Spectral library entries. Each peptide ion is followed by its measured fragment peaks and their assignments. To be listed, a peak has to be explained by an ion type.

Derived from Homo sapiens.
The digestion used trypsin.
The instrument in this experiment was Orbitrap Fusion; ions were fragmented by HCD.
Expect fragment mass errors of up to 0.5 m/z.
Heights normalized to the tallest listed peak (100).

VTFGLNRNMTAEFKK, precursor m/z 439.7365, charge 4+
-----
120.24[43%] = imm. F,
129.13[77%] = y1-H2O,
147.17[15%] = y1,
173.17[32%] = a2,
201.16[19%] = b2,
275.25[22%] = y2,
422.31[18%] = y3,
551.24[11%] = y4,
620.06[20%] = y10²⁺,
622.41[18%] = y5,
676.57[15%] = y11²⁺,
705.12[100%] = y12²⁺,
723.45[15%] = y6,
778.74[10%] = y13²⁺,
1106.60[11%] = y9-H2O or a10,
1134.62[24%] = b10,
1135.63[14%] = b10 iso1
-----
Probability: 0.99

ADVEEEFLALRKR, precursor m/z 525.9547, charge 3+
-----
159.06[7%] = a2,
175.16[14%] = y1,
187.13[15%] = b2,
303.19[2%] = y2,
322.44[3%] = y5²⁺,
378.99[3%] = y6²⁺,
415.30[3%] = b4,
452.43[18%] = y7²⁺,
516.95[25%] = y8²⁺,
572.60[11%] = y4 or y9-H2O²⁺,
581.58[68%] = y9²⁺,
637.13[25%] = y10-H2O²⁺ or b11²⁺,
646.09[100%] = y10²⁺,
695.67[66%] = y11²⁺,
753.10[29%] = y12²⁺,
886.61[3%] = y7-NH3
-----
Probability: 0.99

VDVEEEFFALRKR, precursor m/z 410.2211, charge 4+
-----
120.31[92%] = imm. F,
175.29[40%] = y1,
187.31[51%] = a2,
215.28[34%] = b2,
314.29[21%] = b3,
322.32[51%] = y5²⁺,
395.84[100%] = y6²⁺,
442.40[10%] = y3-NH3 or y10³⁺,
443.34[13%] = b4,
469.37[91%] = y7²⁺,
525.09[41%] = b9-H2O²⁺ or y8-H2O²⁺,
534.11[40%] = y8²⁺ or b9²⁺,
555.41[19%] = y4-NH3 or b5-NH3,
589.62[12%] = y9-H2O²⁺,
598.65[22%] = y9²⁺,
654.09[23%] = y10-H2O²⁺,
663.13[36%] = y10²⁺
-----
Probability: 0.99

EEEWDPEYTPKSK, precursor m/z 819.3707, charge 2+
-----
129.11[8%] = y1-H2O,
130.08[8%] = y1-NH3,
159.08[19%] = imm. W,
231.09[13%] = a2,
234.19[7%] = y2,
241.01[21%] = b2-H2O,
259.13[14%] = b2,
370.15[12%] = b3-H2O,
388.15[16%] = b3,
459.36[45%] = y4,
460.32[9%] = y4 iso1,
475.33[16%] = y8²⁺,
556.35[6%] = b4-H2O,
560.38[17%] = y5,
671.28[10%] = b5-H2O,
689.29[7%] = b5,
723.41[10%] = y6,
810.30[12%] = precursor-H2O²⁺,
931.48[8%] = y8-H2O,
949.58[100%] = y8,
950.57[32%] = y8 iso1,
1064.64[23%] = y9,
1065.63[12%] = y9 iso1,
1250.70[15%] = y10,
1379.76[6%] = y11
-----
Probability: 0.99

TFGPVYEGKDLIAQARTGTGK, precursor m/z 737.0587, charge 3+
-----
129.16[7%] = y1-H2O,
136.15[5%] = imm. Y,
221.17[52%] = a2,
249.15[12%] = b2,
306.20[6%] = b3,
558.50[5%] = y11²⁺,
635.56[28%] = y18³⁺,
654.76[100%] = y19³⁺,
690.51[10%] = y7,
703.83[18%] = y20³⁺,
708.67[22%] = y14²⁺,
731.37[8%] = precursor-H2O³⁺,
773.20[25%] = y15²⁺,
818.55[12%] = y8,
819.51[8%] = y8 iso1,
854.75[56%] = y16²⁺,
889.57[29%] = y9,
890.62[16%] = y9 iso1,
904.31[16%] = y17²⁺,
952.79[24%] = y18²⁺,
981.38[88%] = y19²⁺,
1002.62[8%] = y10,
1115.71[6%] = y11,
1230.73[7%] = y12
-----
Probability: 0.99